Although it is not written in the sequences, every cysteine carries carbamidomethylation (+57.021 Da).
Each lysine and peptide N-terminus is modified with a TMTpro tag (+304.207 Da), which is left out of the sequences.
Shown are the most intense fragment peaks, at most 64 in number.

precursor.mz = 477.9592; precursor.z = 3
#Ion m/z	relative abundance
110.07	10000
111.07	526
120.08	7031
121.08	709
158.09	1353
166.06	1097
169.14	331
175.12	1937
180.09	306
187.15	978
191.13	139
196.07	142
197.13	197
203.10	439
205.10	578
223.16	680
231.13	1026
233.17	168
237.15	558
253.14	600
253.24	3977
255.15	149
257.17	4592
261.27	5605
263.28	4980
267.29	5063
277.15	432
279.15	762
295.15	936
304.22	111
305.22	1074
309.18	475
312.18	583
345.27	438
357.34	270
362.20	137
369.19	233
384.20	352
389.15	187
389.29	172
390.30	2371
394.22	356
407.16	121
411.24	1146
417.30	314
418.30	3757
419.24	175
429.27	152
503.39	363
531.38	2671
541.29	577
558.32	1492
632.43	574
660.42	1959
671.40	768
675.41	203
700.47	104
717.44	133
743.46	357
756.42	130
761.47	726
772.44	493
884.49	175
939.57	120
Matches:
1) LLETLFVHR (99%)
Modifications: only the fixed ones
Chemical formula: C61[13C]7H111N15[15N]2O16
Error: -0.9 ppm
Intensity explained: 52%
Cleavages seen: 8 of 8
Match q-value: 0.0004
Measured neutral mass: 1430.856 Da
Order not fixed by the main ion series: none
Annotation: imm. H at 110.07, imm. H M+1 at 111.07, imm. F at 120.08, y1-NH3 at 158.09, y1 at 175.12, y2-NH3 at 295.15, cleaved tag at 305.22, y2 at 312.18, FVH internal at 384.20, a1 at 390.30, y3-NH3 at 394.22, y3 at 411.24, b1 at 418.30, a2 at 503.39, b2 at 531.38, y4 at 558.32, a3 at 632.43, b3 at 660.42, y5 at 671.40, b4-H2O at 743.46, b4 at 761.47, y6 at 772.44

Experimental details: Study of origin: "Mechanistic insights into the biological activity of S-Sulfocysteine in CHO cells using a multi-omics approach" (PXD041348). Sample: Cricetulus griseus. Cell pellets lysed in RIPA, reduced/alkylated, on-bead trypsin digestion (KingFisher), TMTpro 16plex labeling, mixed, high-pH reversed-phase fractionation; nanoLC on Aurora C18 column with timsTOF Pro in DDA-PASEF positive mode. Recorded for this sample: run type: fraction series; strain: CHO-K1 GS; material: cells; extract: tryptic peptides, high pH reversed-phase fraction; fraction: fraction 4. Proteolysis was carried out with trypsin. Instrument | timsTOF Pro.